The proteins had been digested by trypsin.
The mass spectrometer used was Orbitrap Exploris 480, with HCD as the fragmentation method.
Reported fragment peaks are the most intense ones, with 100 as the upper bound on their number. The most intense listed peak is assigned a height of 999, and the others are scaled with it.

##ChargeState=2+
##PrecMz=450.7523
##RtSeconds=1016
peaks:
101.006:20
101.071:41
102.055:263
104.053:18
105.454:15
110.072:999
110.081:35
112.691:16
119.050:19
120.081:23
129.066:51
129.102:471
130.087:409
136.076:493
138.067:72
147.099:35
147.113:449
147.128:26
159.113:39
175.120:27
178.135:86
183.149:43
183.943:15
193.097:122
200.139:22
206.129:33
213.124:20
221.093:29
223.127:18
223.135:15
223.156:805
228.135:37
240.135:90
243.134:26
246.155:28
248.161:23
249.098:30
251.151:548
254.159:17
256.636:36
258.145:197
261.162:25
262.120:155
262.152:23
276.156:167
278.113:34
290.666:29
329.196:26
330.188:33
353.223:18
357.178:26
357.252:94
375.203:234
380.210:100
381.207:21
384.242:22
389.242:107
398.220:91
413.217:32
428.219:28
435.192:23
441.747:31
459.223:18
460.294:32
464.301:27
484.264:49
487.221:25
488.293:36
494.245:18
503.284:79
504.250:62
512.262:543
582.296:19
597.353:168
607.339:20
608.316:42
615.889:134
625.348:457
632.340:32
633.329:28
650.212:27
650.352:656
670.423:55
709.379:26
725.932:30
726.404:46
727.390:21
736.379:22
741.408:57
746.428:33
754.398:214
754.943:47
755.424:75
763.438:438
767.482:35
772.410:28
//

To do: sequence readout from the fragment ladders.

Taking the precursor at m/z 450.7523 with its charge of 2+, we get a neutral mass of 899.490 Da.

y-ion ladder, read starting at the C-terminus, from H2O plus a proton (19.018):
y1 147.113: +128.095 = K
y2 276.156: +129.043 = E
y3 389.242: +113.086 = L/I
y4 503.284: +114.042 = N
y5 650.352: +147.068 = F
y6 763.438: +113.086 = L/I
Remainder from the last y ion to MH+: 137.06 = H

With a proton (1.007) as the starting point, the b ladder from the N-terminus reads:
b2 251.151: +250.144 = maybe H + L/I; order not shown
b3 398.220: +147.069 = F
b4 512.262: +114.042 = N
b5 625.348: +113.086 = L/I
b6 754.398: +129.050 = E
The gap from the last b ion to the whole peptide (MH+, less water) is 128.09, which corresponds to K

Peptide match HIFNLEK; calc. mass 899.487 Da. Telling L from I takes more than these masses.

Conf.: 99%
Fragment annotation: 102.06 [imm(E)] | 110.07 [imm(H)] | 120.08 [imm(F)] | 129.10 [y(1)-H2O] | 130.09 [y(1)-NH3] | 147.11 [y(1)] | 200.14 [internal NL-CO] | 223.16 [a(2)] | 228.14 [internal NL] | 243.13 [internal LE] | 251.15 [b(2)] | 256.64 [b(4) 2+] | 258.15 [y(2)-H2O] | 261.16 [internal IF] | 262.12 [internal FN] | 276.16 [y(2)] | 357.18 [internal NLE] | 375.20 [internal IFN] | 380.21 [b(3)-H2O] | 389.24 [y(3)] | 398.22 [b(3)] | 441.75 [prec-H2O 2+] | 503.28 [y(4)] | 504.25 [internal FNLE] | 512.26 [b(4)] | 597.35 [a(5)] | 607.34 [b(5)-H2O] | 608.32 [b(5)-NH3] | 625.35 [b(5)] | 632.34 [y(5)-H2O] | 633.33 [y(5)-NH3] | 650.35 [y(5)] | 736.38 [b(6)-H2O] | 754.40 [b(6)] | 763.44 [y(6)]